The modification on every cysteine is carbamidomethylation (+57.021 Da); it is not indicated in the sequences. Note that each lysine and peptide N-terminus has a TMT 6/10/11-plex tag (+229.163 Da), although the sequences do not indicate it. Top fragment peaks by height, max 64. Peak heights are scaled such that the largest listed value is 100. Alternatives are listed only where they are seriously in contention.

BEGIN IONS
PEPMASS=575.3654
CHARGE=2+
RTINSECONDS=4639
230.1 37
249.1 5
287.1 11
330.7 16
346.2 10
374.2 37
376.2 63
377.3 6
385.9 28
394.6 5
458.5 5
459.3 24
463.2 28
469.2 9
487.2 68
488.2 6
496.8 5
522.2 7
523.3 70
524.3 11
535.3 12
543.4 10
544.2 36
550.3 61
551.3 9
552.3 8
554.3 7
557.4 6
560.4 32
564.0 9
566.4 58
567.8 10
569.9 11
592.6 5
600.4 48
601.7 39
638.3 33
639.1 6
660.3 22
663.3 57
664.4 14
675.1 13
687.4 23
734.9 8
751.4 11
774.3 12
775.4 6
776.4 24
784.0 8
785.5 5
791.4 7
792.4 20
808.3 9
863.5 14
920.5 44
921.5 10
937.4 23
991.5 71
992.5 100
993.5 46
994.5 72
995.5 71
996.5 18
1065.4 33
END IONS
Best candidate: GSILSSK (favoured, 80%); alternatively GSLLSSK (outside chance, 20%)
Leucine and isoleucine cannot be told apart here.
Precursor neutral mass: 1148.716 Da
Peak annotations, taking the likeliest candidate:
- 287.1: b1
- 346.2: a2
- 374.2: b2
- 376.2: y1
- 377.3: y1 13C
- 459.3: a3
- 463.2: y2
- 469.2: b3-H2O
- 487.2: b3
- 488.2: b3 13C
- 550.3: y3
- 551.3: y3 13C
- 566.4: p-H2O++
- 600.4: b4
- 663.3: y4
- 664.4: y4 13C
- 687.4: b5
- 774.3: b6
- 775.4: b6 13C
- 776.4: y5
- 863.5: y6

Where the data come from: Sample: Mus musculus. Cleaved with trypsin. Fragmentation: CID; instrument: Orbitrap Fusion Lumos. Fragment tolerance: 0.5 m/z.